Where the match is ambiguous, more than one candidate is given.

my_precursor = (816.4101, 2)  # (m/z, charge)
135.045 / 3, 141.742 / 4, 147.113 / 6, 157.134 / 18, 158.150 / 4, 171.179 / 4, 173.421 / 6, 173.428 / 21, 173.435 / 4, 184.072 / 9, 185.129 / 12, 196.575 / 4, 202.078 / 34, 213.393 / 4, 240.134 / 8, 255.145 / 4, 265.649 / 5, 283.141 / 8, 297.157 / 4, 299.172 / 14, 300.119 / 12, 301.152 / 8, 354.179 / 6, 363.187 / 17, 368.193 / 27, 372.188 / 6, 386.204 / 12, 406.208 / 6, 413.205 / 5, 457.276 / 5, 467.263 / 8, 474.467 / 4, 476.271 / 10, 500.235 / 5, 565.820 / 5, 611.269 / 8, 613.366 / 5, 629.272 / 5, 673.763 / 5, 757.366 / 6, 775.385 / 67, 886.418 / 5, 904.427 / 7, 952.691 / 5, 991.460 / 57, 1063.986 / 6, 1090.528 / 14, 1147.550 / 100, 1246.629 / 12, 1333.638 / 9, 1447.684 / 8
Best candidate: AINSVGVSEPSDISEK, very high
Molecular formula: C68H114N18O28
Theoretical neutral mass: 1630.8050 Da
Mass error: +0.4 ppm
Peak annotations: [(147.11, "y1+"), (363.19, "y3+"), (476.27, "y4+"), (775.39, "y7+"), (904.43, "y8+"), (991.46, "y9+"), (1090.53, "y10+"), (1147.55, "y11+"), (1246.63, "y12+"), (1333.64, "y13+"), (1447.68, "y14+"), (185.13, "b2+"), (299.17, "b3+"), (386.20, "b4+"), (886.42, "y8-H2O+"), (368.19, "b4-H2O+"), (467.26, "b5-H2O+"), (157.13, "a2+"), (283.14, "internal-NSV-H2O"), (300.12, "internal-PSD"), (301.15, "internal-NSV"), (413.21, "internal-VSEP"), (500.24, "internal-PSDIS")]

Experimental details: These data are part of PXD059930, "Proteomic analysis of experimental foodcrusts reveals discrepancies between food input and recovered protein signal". Digestion protease: trypsin. Instrument: Orbitrap Fusion, HCD.